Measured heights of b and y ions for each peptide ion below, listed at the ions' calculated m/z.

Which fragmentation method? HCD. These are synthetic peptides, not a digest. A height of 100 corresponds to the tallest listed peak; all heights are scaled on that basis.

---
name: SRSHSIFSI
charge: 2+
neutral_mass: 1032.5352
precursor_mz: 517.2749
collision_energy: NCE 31
mz: [132.102, 219.134, 234.619, 244.140, 278.135, 331.172, 334.677, 366.202, 408.212, 451.728, 468.231, 555.263, 668.347, 815.416, 902.448]
height: [23, 56, 11, 5, 66, 3, 57, 10, 37, 25, 27, 76, 100, 45, 13]
ann: ["y1", "y2", "b4^2", "b2", "b5^2", "b3", "b6^2", "y3", "b7^2", "b8^2", "b4", "b5", "b6", "b7", "b8"]

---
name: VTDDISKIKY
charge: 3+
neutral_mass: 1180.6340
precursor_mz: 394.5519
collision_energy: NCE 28
mz: [182.081, 201.123, 310.176, 376.239, 423.260, 431.177, 433.753, 491.266, 541.790, 551.355, 638.387, 751.471, 866.498, 981.525]
height: [32, 20, 27, 14, 12, 5, 18, 32, 100, 11, 57, 19, 41, 12]
ann: ["y1", "b2", "y2", "y6^2", "y3", "b4", "y7^2", "y8^2", "y9^2", "y4", "y5", "y6", "y7", "y8"]

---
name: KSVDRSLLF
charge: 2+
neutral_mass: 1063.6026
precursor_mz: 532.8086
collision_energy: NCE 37
mz: [166.086, 216.134, 279.170, 337.185, 393.727, 430.230, 450.269, 586.331, 635.388, 673.363, 750.414, 786.447, 849.483, 899.531, 936.515]
height: [15, 2, 6, 2, 6, 2, 4, 2, 16, 4, 14, 14, 30, 5, 100]
ann: ["y1", "b2", "y2", "b6^2", "b7^2", "b4", "b8^2", "b5", "y5", "b6", "y6", "b7", "y7", "b8", "y8"]

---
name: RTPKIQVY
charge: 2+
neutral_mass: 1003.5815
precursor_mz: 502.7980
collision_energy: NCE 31
mz: [182.081, 258.156, 281.150, 362.727, 412.261, 483.304, 596.388, 724.446]
height: [30, 22, 35, 46, 100, 29, 41, 50]
ann: ["y1", "b2", "y2", "b6^2", "b7^2", "b4", "b5", "b6"]

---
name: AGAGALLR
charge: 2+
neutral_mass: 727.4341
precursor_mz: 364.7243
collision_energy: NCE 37
mz: [129.066, 175.119, 200.103, 257.124, 288.203, 401.287, 472.324, 529.346, 600.383, 657.404]
height: [73, 59, 15, 13, 21, 30, 23, 100, 23, 35]
ann: ["b2", "y1", "b3", "b4", "y2", "y3", "y4", "y5", "y6", "y7"]

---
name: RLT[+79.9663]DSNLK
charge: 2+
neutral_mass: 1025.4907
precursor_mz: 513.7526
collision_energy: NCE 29
mz: [147.113, 260.197, 270.192, 374.240, 461.272, 566.233, 576.299, 767.308, 880.392]
height: [100, 32, 29, 9, 79, 31, 30, 65, 51]
ann: ["y1", "y2", "b2", "y3", "y4", "b4", "y5", "b6", "b7"]

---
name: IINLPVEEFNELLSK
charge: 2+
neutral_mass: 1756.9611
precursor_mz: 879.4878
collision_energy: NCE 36
mz: [147.113, 227.175, 234.145, 341.218, 347.229, 454.302, 460.313, 589.356, 652.840, 703.398, 850.467, 979.509, 1108.552, 1207.620, 1304.673, 1417.757, 1531.800]
height: [3, 65, 11, 100, 9, 4, 8, 6, 3, 8, 8, 7, 11, 5, 25, 1, 1]
ann: ["y1", "b2", "y2", "b3", "y3", "b4", "y4", "y5", "y11^2", "y6", "y7", "y8", "y9", "y10", "y11", "y12", "y13"]

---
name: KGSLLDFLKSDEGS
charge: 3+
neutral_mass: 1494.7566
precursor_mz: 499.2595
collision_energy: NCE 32
mz: [106.050, 163.071, 186.124, 273.156, 386.240, 545.319, 602.832, 612.311, 614.351, 622.268, 667.354, 695.864, 735.352, 761.419, 874.503, 1002.598]
height: [100, 38, 7, 8, 55, 8, 43, 4, 83, 35, 11, 6, 19, 47, 55, 5]
ann: ["y1", "y2", "b2", "b3", "b4", "b10^2", "b11^2", "y11^2", "b6", "y6", "b12^2", "b13^2", "y7", "b7", "b8", "b9"]

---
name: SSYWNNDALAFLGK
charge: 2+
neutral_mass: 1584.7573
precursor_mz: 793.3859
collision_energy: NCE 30
mz: [147.113, 175.071, 204.134, 317.218, 338.135, 464.287, 524.214, 535.324, 624.822, 638.257, 648.408, 706.354, 719.445, 752.300, 834.472, 948.515, 1051.448, 1062.558, 1248.637, 1382.638, 1411.700]
height: [9, 6, 68, 50, 18, 52, 13, 48, 11, 5, 23, 5, 25, 1, 25, 51, 1, 100, 44, 1, 3]
ann: ["y1", "b2", "y2", "y3", "b3", "y4", "b4", "y5", "y11^2", "b5", "y6", "y12^2", "y7", "b6", "y8", "y9", "b9", "y10", "y11", "b12", "y12"]

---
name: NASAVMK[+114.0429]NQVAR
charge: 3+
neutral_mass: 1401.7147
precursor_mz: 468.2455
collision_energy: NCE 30
mz: [175.119, 186.087, 246.156, 344.156, 345.224, 415.236, 443.225, 473.283, 480.756, 530.290, 565.809, 587.326, 609.325, 644.843, 829.464, 960.504, 1059.573]
height: [29, 52, 48, 4, 52, 26, 9, 42, 67, 32, 10, 100, 22, 10, 55, 63, 13]
ann: ["y1", "b2", "y2", "b4", "y3", "y6^2", "b5", "y4", "y7^2", "y8^2", "y9^2", "y5", "y10^2", "y11^2", "y6", "y7", "y8"]

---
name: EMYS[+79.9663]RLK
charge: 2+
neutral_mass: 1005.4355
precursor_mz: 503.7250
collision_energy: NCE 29
mz: [147.113, 260.197, 261.090, 373.683, 416.298, 439.204, 583.296, 746.360, 860.337]
height: [100, 22, 43, 6, 19, 16, 29, 19, 10]
ann: ["y1", "y2", "b2", "y5^2", "y3", "y6^2", "y4", "y5", "b6"]